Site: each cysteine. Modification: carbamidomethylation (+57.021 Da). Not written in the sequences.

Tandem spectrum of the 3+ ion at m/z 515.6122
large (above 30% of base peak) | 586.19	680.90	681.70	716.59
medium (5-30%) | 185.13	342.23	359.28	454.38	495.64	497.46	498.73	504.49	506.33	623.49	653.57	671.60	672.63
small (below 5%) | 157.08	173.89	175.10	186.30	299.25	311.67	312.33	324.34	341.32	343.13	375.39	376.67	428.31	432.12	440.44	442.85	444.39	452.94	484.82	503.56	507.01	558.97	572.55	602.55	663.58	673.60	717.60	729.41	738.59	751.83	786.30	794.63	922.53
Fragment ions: y3 = 341.32; y8²⁺ = 440.44; y9²⁺ = 504.49; y6 = 623.49; y11²⁺ = 672.63; y12²⁺ = 716.59; b7 = 922.53
Call: LSW[Trp->Kynurenin]FQQKPGQPPK
Probability: 0.80

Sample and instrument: Species sampled: Homo sapiens. The sample: strain: MCF-7; material: cells; extract: immunoprecipitate, in-gel trypsin digest. Proteins were proteolysed with trypsin. Fragments were measured at unit resolution, so match them within 0.5 m/z.